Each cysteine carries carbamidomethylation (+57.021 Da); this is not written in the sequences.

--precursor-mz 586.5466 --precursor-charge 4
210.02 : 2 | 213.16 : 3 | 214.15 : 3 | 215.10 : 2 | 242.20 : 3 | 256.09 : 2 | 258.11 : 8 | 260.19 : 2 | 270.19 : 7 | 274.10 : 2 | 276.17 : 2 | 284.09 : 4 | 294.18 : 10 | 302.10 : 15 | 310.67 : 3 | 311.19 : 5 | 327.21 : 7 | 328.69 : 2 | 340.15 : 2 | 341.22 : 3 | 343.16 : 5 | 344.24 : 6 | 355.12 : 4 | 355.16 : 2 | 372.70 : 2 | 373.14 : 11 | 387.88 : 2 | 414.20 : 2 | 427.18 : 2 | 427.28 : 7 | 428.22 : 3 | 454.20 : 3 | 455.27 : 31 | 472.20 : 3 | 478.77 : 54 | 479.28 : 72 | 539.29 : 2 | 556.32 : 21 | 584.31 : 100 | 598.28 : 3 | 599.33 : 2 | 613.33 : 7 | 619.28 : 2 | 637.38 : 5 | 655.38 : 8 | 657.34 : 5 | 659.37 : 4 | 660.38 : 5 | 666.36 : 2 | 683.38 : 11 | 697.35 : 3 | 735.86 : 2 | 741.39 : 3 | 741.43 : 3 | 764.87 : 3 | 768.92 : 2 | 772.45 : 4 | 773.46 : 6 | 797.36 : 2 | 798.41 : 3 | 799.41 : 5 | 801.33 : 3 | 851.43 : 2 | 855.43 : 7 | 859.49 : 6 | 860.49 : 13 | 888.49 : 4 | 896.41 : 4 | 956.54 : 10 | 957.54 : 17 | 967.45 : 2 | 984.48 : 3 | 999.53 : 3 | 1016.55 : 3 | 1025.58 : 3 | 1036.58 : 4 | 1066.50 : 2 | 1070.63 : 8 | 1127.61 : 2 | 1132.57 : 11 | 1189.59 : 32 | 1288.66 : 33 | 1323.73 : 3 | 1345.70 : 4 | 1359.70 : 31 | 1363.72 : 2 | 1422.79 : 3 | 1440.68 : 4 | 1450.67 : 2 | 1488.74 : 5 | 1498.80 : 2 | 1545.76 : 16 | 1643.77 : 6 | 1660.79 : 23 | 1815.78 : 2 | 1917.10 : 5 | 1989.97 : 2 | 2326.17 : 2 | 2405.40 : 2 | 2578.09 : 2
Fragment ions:
242.20	a2+
258.11	QE internal
270.19	b2+
276.17	y2-H2O+
294.18	y2+
302.10	DGE internal
343.16	AVGD internal
373.14	DGEA internal
414.20	GQEV internal
427.28	a4+
428.22	b8++
455.27	b4+
472.20	QEVD internal
539.29	y4-NH3+
556.32	y4+
584.31	b5+
613.33	y5+
666.36	b6-NH3+
683.38	b6+
735.86	y13-H2O++
741.43	y6+
764.87	y14-NH3++
798.41	b7+
855.43	b8+
888.49	y7+
967.45	b9-NH3+
984.48	b9+
999.53	y8-H2O+
1132.57	y9+
1189.59	y10+
1288.66	y11+
1359.70	y12+
1488.74	y13+
1545.76	y14+
1660.79	y15+
Candidate: RIGQEVDGEAVGDEFKGYVFK
Certainty: 0.99
Precursor mass error: +1.3 ppm | Intensity explained: 54% | Cleavages seen: 15 of 20 | Protein: Small ribosomal subunit protein eS6A (RPS6A, P0CX37) | Residues: 31-51 | Species: Saccharomyces cerevisiae | Precursor neutral mass: 2342.157 Da | Order not fixed by the main ion series: R1-I2, G3-Q4, D13-E14, Y18-V19, F20-K21

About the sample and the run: Source organism: Saccharomyces cerevisiae. Sample details: material: mitochondria. Protease: trypsin. MS/MS acquired on impact II. Peaks come from MaxQuant's processed lists, in which most multiply charged fragments are given as 1+.